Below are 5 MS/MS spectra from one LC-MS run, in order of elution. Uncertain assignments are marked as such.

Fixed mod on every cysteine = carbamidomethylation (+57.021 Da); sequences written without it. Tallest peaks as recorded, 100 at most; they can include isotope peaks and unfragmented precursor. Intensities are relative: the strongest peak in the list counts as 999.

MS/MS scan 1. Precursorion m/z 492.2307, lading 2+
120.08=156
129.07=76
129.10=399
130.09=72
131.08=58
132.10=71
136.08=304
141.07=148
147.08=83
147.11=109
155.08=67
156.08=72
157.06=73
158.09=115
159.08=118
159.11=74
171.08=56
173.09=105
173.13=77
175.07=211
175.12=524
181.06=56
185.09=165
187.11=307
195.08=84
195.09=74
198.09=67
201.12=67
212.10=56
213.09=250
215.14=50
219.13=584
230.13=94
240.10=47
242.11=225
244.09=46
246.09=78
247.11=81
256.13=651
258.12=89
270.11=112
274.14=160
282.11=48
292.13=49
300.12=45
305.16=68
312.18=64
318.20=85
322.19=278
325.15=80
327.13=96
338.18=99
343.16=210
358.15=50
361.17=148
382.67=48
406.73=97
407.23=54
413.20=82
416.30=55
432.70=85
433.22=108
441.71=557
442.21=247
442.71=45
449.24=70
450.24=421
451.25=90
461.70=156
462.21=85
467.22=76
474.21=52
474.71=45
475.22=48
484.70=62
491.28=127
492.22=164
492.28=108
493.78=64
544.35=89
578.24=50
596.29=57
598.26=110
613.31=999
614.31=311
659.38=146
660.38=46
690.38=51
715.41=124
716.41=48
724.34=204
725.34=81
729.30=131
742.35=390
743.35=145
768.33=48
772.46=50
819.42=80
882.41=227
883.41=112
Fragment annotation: 175.12 is y1 +R | 322.19 is y2 +F | 450.24 is y3 +Q | 613.31 is y4 +Y | 742.35 is y5 +E | 413.20 is y6++ +T[Dehydrated] | 882.41 is y7 +G | 441.71 is y7++ | 159.08 is b2 +TG | 242.11 is b3 +T[Dehydrated] | 158.09 is y1-NH3 | 305.16 is y2-NH3 | 433.22 is y3-NH3 | 596.29 is y4-NH3 | 724.34 is y5-H2O | 432.70 is y7-H2O++ | 141.07 is b2-H2O | 131.08 is a2 | 270.11 is internal-GT[Dehydrated]E | 120.08 is immonium F | 136.08 is immonium Y | 442.21 is y7++ isotope | 442.71 is y7++ 2nd isotope | 451.25 is y3 isotope | 614.31 is y4 isotope | 725.34 is y5-H2O isotope | 743.35 is y5 isotope | 883.41 is y7 isotope
Interpretation: TGT[Dehydrated]EYQFR (prob. 80%) / TGTE[Dehydrated]YQFR (prob. 10%)
The doubt is over which residue is modified.
Source protein: Titin (Ttn, A2ASS6)

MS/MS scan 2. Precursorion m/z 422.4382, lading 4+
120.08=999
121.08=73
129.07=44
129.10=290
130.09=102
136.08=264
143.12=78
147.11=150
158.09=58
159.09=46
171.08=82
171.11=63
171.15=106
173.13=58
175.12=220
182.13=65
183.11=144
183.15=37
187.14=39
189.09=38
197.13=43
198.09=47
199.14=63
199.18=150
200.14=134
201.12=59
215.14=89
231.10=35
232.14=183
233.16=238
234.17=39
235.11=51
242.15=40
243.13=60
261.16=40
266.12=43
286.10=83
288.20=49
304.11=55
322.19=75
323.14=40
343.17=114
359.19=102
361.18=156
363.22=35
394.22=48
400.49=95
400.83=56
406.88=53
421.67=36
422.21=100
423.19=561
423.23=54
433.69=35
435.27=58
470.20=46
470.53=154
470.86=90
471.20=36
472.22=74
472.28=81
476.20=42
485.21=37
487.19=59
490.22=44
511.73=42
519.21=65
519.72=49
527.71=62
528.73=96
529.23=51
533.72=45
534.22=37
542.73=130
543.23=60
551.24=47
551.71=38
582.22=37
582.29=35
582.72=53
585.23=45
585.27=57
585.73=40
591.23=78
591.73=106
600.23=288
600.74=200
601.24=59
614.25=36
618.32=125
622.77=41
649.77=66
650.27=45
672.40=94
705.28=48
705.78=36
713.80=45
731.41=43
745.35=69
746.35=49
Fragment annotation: 175.12 is y1 +R | 232.14 is y2 +G | 361.18 is y3 +E | 490.22 is y4 +E | 551.71 is y9++ | 600.23 is y10++ +P | 649.77 is y11++ +V | 713.80 is y12++ +Q | 261.16 is b2 +FI | 158.09 is y1-NH3 | 343.17 is y3-H2O | 472.22 is y4-H2O | 591.23 is y10-H2O++ | 705.28 is y12-NH3++ | 233.16 is a2 | 120.08 is immonium F | 121.08 is immonium F isotope | 234.17 is a2 isotope | 591.73 is y10-H2O++ isotope | 600.74 is y10++ isotope | 601.24 is y10++ 2nd isotope | 650.27 is y11++ isotope | 705.78 is y12-NH3++ isotope
Interpretation: FIQVPENMSIEEGR with a calcium ion in place of two protons (+37.947 Da); the site is not settled (prob. 90%)
Source protein: Myotilin (Myot, Q9JIF9)

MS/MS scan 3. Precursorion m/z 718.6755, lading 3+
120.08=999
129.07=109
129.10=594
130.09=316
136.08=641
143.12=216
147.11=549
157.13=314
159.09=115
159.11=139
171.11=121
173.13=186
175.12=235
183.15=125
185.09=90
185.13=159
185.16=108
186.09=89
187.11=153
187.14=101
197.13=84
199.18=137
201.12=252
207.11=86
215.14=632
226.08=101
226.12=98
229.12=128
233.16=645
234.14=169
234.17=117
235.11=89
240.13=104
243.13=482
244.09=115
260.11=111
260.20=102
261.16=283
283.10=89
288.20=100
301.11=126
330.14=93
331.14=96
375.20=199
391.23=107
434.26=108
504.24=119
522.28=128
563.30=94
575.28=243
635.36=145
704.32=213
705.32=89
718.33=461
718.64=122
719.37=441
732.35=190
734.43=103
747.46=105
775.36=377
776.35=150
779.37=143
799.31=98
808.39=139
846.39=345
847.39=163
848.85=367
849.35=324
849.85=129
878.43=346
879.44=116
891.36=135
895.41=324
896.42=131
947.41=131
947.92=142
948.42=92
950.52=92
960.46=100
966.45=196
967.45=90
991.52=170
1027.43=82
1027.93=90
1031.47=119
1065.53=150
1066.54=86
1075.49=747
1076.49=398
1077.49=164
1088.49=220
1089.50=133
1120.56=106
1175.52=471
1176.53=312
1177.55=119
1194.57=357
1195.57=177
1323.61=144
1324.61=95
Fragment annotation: 147.11 is y1 +K | 234.14 is y2 +S | 434.26 is y4 +TV | 563.30 is y5 +E | 808.39 is y7 +NM | 895.41 is y8 +S | 966.45 is y9 +A | 1194.57 is y11 +DL | 732.35 is b6 | 960.46 is b8 +ID | 1075.49 is b9 +D | 129.10 is y1-H2O | 130.09 is y1-NH3 | 1177.55 is y11-NH3 | 896.42 is y8 isotope | 967.45 is y9 isotope | 1076.49 is b9 isotope | 1077.49 is b9 2nd isotope | 1195.57 is y11 isotope
Interpretation: SELKME[Methyl]IDDLASNMETVSK (prob. 50%) / SELK[Methyl]MEIDDLASNMETVSK (prob. 35%) / anything else (prob. 15%)
The doubt is over which residue is modified.
Source protein: Myosin-4 (Myh4, Q5SX39)

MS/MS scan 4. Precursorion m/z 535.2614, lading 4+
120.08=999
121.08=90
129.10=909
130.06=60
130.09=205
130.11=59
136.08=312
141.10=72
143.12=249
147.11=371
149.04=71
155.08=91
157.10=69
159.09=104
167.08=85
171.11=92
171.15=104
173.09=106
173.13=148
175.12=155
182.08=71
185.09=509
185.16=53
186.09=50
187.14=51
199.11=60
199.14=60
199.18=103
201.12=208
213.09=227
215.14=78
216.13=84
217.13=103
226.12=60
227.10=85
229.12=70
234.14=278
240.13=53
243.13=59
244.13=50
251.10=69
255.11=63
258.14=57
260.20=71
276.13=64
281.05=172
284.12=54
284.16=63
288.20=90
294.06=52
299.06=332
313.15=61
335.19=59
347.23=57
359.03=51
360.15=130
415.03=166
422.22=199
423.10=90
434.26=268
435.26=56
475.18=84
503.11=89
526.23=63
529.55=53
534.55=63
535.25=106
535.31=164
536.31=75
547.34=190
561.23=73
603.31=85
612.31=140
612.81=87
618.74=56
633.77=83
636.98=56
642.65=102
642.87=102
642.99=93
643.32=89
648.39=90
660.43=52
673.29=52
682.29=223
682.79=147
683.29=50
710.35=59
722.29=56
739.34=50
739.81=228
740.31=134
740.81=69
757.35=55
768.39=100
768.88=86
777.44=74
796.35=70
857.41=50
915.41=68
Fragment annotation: 147.11 is y1 +K | 234.14 is y2 +S | 347.23 is y3 +I | 434.26 is y4 +S | 547.34 is y5 +L | 660.43 is y6 +I | 612.31 is y11++ | 768.39 is y14++ +PSQ | 642.65 is y17+++ +FDK | 213.09 is b2 +DP | 360.15 is b3 +F | 475.18 is b4 +D | 915.41 is b8 | 618.74 is b11++ +PGE[Cation:Ca] | 739.81 is b13++ +LE | 796.35 is b14++ +I | 129.10 is y1-H2O | 130.09 is y1-NH3 | 216.13 is y2-H2O | 603.31 is y11-H2O++ | 185.09 is a2 | 313.15 is internal-PSQ | 120.08 is immonium F | 121.08 is immonium F isotope | 130.11 is y1-H2O isotope | 435.26 is y4 isotope | 612.81 is y11++ isotope | 642.99 is y17+++ isotope | 643.32 is y17+++ 2nd isotope | 740.31 is b13++ isotope | 740.81 is b13++ 2nd isotope | 768.88 is y14++ isotope
Interpretation: DPFDKPSQPGELEILSISK plus a calcium ion in place of two protons (+37.947 Da), site not determined (prob. 90%)
Source protein: Titin (Ttn, A2ASS6)

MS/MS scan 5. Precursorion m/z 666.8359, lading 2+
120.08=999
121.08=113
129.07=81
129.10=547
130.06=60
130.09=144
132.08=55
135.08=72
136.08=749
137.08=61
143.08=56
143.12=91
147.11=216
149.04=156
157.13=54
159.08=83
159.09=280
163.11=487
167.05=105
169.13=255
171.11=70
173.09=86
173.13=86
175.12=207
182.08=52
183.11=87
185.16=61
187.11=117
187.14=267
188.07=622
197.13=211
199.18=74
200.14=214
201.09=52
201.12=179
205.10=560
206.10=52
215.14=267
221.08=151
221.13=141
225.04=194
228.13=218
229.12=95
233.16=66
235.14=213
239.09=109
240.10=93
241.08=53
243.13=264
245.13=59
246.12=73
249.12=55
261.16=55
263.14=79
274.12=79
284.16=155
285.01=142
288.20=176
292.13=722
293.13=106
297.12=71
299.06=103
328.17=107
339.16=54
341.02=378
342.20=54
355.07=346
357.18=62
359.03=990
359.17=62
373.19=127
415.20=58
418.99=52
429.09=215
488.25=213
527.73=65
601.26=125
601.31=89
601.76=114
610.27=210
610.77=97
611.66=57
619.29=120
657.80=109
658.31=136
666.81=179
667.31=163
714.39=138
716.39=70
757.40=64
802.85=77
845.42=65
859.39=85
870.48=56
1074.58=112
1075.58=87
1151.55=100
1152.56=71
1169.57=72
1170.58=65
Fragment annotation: 205.10 is y1 +W | 292.13 is y2 +S | 488.25 is y4 +PV | 619.29 is y5 +M | 243.13 is b2 +LE | 342.20 is b3 +V | 714.39 is b6 +QML | 845.42 is b7 +M | 274.12 is y2-H2O | 373.19 is y3-H2O | 215.14 is a2 | 159.09 is immonium W | 206.10 is y1 isotope | 293.13 is y2 isotope
Interpretation: LEVQMLMPVSW (prob. 99%)
Share of listed intensity explained: 18%
Backbone bonds with an ion: 6 of 10
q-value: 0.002
Source protein: Ryanodine receptor 1 (Ryr1, E9PZQ0)
Cleavage: one end was not made by the enzyme
Residues whose order the peaks leave open: L1-E2, Q4-L6, P8-V9

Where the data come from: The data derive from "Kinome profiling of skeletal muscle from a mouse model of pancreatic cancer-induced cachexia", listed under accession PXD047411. Material from Mus musculus was analysed. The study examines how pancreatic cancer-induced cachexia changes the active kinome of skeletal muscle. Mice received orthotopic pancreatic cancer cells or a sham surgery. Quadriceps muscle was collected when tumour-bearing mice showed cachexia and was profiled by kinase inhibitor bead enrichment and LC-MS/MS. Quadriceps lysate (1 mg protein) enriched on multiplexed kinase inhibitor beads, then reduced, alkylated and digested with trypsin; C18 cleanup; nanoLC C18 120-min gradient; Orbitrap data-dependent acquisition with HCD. Recorded for this sample: strain: C57BL/6J; material: quadriceps muscle; extract: multiplexed kinase inhibitor bead enrichment. The proteins were cleaved with trypsin. MS instrument: Q Exactive HF | fragmentation: HCD.